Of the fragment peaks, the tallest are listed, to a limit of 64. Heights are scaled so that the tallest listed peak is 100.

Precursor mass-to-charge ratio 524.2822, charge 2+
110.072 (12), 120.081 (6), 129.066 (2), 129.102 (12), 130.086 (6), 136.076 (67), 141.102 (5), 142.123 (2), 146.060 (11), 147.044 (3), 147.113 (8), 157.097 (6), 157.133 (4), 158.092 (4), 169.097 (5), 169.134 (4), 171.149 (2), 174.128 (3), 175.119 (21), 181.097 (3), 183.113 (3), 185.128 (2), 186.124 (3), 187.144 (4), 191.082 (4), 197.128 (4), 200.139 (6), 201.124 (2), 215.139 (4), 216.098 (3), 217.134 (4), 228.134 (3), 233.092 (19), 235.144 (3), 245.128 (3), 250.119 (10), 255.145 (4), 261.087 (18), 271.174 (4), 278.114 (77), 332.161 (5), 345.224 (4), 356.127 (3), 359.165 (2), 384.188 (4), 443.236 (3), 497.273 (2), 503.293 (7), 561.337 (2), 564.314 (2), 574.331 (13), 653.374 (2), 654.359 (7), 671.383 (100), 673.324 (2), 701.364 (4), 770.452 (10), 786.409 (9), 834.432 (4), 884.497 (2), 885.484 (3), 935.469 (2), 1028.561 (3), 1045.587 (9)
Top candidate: YNVPASQLR
Estimated confidence: 99%
Competing matches: n/a
Molecular formula: C46H74N14O14; Calculated mass: 1046.5509 Da; Mass error: -1.0 ppm; Matched intensity: 65%; Backbone bonds with an ion: 6 of 8; Source protein: m7GpppX diphosphatase (LOC118276786, A0A9R0DFH5); Observed mass: 1046.550 Da
Assigned peaks:
110.072 12 none
120.081 6 none
129.066 2 none
129.102 12 none
130.086 6 none
136.076 67 imm. Y
141.102 5 internal PA-CO
142.123 2 none
146.060 11 none
147.044 3 none
147.113 8 none
157.097 6 none
157.133 4 none
158.092 4 y1-NH3
169.097 5 internal PA
169.134 4 internal VP-CO
171.149 2 none
174.128 3 none
175.119 21 y1
181.097 3 none
183.113 3 none
185.128 2 none
186.124 3 none
187.144 4 none
191.082 4 none
197.128 4 internal VP
200.139 6 none
201.124 2 none
215.139 4 none
216.098 3 internal SQ
217.134 4 none
228.134 3 none
233.092 19 none
235.144 3 none
245.128 3 none
250.119 10 a2
255.145 4 none
261.087 18 b2-NH3
271.174 4 y2-NH3
278.114 77 b2
332.161 5 none
345.224 4 none
356.127 3 none
359.165 2 none
384.188 4 internal PASQ
443.236 3 none
497.273 2 internal PASQL
503.293 7 y4
561.337 2 none
564.314 2 none
574.331 13 y5
653.374 2 y6-H2O
654.359 7 y6-NH3
671.383 100 y6
673.324 2 none
701.364 4 none
770.452 10 y7
786.409 9 none
834.432 4 none
884.497 2 y8
885.484 3 none
935.469 2 none
1028.561 3 none
1045.587 9 none

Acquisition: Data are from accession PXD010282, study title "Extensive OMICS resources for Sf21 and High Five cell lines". Species listed for the study: Spodoptera frugiperda and Trichoplusia ni. Recorded for this sample: strain: Sf21; material: cells; extract: tryptic peptides, high pH reversed-phase prefractionated; method: MaxQuant Andromeda peak list, HCD FTMS. Proteolysis was carried out with trypsin. Charge deconvolution was applied to those fragments whose charge was readable.